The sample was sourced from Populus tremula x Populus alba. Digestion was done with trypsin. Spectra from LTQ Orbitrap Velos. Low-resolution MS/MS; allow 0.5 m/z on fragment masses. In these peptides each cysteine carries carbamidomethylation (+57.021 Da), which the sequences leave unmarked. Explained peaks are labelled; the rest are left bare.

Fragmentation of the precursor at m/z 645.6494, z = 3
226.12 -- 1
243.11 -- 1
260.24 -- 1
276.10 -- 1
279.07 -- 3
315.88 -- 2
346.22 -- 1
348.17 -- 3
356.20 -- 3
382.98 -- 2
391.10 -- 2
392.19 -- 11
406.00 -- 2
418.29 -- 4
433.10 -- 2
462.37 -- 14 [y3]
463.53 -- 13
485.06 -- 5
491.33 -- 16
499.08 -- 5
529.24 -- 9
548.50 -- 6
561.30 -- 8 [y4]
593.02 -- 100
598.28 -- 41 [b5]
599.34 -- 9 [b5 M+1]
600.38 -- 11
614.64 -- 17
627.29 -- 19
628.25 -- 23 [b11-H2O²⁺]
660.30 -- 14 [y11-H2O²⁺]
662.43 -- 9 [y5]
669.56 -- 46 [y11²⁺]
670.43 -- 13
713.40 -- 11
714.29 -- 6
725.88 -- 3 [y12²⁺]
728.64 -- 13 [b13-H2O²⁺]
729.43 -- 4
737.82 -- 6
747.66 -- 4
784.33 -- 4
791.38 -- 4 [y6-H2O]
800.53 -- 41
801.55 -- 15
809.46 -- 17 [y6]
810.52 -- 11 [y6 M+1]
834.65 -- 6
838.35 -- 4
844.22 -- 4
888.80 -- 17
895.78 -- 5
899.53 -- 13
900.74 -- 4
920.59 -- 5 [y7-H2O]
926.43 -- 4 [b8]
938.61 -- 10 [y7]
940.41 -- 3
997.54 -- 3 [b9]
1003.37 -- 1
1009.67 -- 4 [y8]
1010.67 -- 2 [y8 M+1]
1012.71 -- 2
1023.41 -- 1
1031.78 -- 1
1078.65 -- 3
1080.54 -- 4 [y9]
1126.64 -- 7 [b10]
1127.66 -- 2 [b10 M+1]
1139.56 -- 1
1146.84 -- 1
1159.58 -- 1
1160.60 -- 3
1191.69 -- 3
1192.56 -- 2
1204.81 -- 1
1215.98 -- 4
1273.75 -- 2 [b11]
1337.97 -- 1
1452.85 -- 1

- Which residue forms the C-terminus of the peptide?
  K (lysine).

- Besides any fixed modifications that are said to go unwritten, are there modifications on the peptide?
  The answer is no.

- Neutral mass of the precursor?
  1933.926 Da; that is (m/z − 1.00728) times 3.

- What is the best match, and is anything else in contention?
  LENQLPCAAEFTVWEK 0.99

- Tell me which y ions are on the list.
  y3, y4, y5, y6, y7, y8, y9, y11 and y12.